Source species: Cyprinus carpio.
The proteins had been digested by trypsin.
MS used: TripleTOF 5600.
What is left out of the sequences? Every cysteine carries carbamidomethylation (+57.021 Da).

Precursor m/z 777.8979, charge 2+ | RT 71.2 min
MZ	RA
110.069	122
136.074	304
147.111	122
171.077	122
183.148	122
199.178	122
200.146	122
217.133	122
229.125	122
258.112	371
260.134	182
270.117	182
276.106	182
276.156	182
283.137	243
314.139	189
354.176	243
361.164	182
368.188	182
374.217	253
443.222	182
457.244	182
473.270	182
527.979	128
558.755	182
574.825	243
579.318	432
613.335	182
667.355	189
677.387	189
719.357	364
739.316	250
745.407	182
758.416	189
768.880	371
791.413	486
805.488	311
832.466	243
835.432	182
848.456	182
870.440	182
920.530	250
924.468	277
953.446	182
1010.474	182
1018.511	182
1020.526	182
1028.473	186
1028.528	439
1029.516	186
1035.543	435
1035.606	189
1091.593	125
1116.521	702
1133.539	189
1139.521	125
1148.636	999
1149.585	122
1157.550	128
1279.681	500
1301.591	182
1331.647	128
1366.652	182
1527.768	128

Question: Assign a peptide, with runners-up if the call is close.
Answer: STSMLDDILRFEK
Reliability: firm, 99%
Lower-ranked matches: none in contention

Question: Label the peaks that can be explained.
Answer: 147.111 y1 +K, 276.156 y2 +E, 579.318 y4 +RF, 805.488 y6 +IL, 920.530 y7 +D, 1035.543 y8 +D, 1148.636 y9 +L, 574.825 y9++, 1279.681 y10 +M, 1018.511 y8-NH3, 171.077 b2-H2O, 258.112 b3-H2O, 768.880 prec-H2O++

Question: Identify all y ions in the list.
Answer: y1, y2, y4, y6, y7, y8, y9 and y10.

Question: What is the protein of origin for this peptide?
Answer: Fibrinogen gamma chain (A0A8C1K1I2), residues 108 to 120; number of other genes with the same peptide: 1.